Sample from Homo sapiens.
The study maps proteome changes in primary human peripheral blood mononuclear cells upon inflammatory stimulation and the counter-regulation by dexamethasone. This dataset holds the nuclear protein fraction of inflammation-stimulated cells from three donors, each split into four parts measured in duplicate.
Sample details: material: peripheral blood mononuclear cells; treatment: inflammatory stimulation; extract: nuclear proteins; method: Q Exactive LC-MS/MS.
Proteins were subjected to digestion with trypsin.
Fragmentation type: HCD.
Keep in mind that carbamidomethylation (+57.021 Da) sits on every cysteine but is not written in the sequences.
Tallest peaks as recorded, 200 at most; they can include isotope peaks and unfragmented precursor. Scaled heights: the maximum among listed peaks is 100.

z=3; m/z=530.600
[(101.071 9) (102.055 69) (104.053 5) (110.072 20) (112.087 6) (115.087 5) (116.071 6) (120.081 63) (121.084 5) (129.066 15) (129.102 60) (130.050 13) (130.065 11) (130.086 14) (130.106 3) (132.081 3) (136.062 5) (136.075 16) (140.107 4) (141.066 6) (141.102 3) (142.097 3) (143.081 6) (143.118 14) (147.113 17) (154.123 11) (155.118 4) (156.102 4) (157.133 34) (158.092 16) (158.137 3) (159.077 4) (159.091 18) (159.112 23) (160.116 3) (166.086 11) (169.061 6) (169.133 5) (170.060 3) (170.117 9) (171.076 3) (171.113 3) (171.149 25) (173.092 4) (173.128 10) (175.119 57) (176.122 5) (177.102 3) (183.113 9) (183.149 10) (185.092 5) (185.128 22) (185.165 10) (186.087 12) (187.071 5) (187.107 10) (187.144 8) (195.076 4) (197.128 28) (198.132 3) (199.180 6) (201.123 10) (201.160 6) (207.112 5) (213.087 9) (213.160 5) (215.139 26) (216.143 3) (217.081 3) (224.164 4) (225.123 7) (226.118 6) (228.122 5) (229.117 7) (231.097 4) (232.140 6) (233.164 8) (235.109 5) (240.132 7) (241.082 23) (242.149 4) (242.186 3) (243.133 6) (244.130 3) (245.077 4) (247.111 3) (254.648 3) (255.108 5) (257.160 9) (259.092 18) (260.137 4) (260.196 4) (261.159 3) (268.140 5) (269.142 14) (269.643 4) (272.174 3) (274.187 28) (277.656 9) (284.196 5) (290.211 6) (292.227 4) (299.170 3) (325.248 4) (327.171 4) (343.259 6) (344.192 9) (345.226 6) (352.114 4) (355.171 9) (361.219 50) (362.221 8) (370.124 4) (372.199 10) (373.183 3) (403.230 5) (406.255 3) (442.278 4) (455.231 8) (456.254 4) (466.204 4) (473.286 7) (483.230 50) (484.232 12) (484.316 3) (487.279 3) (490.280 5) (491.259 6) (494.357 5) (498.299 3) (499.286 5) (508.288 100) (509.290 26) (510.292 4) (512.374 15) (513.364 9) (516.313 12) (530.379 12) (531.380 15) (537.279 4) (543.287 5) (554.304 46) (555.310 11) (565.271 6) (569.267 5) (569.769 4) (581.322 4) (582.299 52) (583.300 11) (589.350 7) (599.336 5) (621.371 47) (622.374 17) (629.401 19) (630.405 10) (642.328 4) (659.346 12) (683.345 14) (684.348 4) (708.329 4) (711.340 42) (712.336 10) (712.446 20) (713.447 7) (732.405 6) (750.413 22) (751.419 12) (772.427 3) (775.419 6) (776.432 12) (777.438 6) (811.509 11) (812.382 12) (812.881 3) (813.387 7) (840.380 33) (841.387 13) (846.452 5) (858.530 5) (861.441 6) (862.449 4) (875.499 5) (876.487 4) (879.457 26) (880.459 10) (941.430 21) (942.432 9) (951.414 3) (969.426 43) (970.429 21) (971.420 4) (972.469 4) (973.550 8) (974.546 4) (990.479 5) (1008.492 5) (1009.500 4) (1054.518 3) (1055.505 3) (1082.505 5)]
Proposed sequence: [-17.0265]-QRSQVEEELFSVR
Probability: 99%
Formula: C68H108N20O24
Calculated mass: 1588.7845 Da
Intensity explained: 55%
Source protein: Plectin (PLEC, Q15149)
Location: 2359-2371
Taxon: Homo sapiens
Precursor neutral mass: 1588.778 Da
Order not shown by the fragments: Q1-R2
Fragment ions:
101.071 Q immonium
102.055 E immonium
112.087 R-NH3 immonium
120.081 F immonium
121.084 F immonium isotope
158.092 y1-NH3
159.112 internal SV-CO
160.116 internal SV-CO isotope
175.119 y1
176.122 y1 isotope
187.107 internal SV
201.123 internal VE-CO
207.112 internal FS-CO
215.139 internal EL-CO
216.143 internal EL-CO isotope
225.123 internal EL-H2O
229.117 internal VE
231.097 internal EE-CO
233.164 internal LF-CO
235.109 internal FS
241.082 internal EE-H2O
243.133 internal EL
254.648 y4^2
257.160 y2-NH3
259.092 internal EE
261.159 internal LF
268.140 b2
274.187 y2
344.192 y3-NH3
355.171 b3
361.219 y3
362.221 y3 isotope
372.199 internal RSQ
466.204 b4-NH3
483.230 b4
484.232 b4 isotope
490.280 y4-H2O
491.259 y4-NH3
508.288 y4
509.290 y4 isotope
510.292 y4 2nd isotope
554.304 a5
555.310 a5 isotope
565.271 b5-NH3
582.299 b5
583.300 b5 isotope
621.371 y5
622.374 y5 isotope
683.345 a6
684.348 a6 isotope
711.340 b6
712.336 b6 isotope
732.405 y6-H2O
750.413 y6
751.419 y6 isotope
840.380 b7
841.387 b7 isotope
861.441 y7-H2O
862.449 y7-H2O isotope
879.457 y7
880.459 y7 isotope
941.430 a8
942.432 a8 isotope
951.414 b8-H2O
969.426 b8
970.429 b8 isotope
990.479 y8-H2O
1008.492 y8
1009.500 y8 isotope
1054.518 a9
1082.505 b9